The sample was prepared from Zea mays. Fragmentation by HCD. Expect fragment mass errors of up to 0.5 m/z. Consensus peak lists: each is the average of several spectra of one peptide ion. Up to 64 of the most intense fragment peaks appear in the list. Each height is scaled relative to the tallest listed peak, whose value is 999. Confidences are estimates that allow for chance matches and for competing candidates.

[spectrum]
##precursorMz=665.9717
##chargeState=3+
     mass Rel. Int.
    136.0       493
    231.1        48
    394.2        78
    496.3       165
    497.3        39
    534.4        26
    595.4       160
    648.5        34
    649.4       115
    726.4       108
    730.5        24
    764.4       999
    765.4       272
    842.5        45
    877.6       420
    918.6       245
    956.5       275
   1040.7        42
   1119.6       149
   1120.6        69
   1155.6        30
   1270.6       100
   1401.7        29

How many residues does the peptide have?
Residues: 16.

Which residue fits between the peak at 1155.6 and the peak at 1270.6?
The distance between the peaks is 115.0, which fits the residue mass of aspartate (D), 115.0.

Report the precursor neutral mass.
From (m/z − 1.00728) × 3 we get 1994.893 Da.

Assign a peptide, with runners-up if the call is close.
YRTLDDIYDDMVEYGK [firm]

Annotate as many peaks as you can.
496.3 y4
497.3 y4 13C
534.4 b4
595.4 y5
649.4 b5
726.4 y6
764.4 b6
765.4 b6 13C
877.6 b7
956.5 y8
1040.7 b8
1119.6 y9
1120.6 y9 13C
1155.6 b9
1270.6 b10
1401.7 b11

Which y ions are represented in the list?
y4, y5, y6, y8 and y9.

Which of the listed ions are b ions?
b4, b5, b6, b7, b8, b9, b10 and b11.

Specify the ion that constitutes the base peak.
At m/z 764.4: b6, corresponding to the first 6 residues (YRTLDD), charge 1+.

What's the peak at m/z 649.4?
It is b5 at m/z 649.4: the first 5 residues (YRTLD), charge 1+.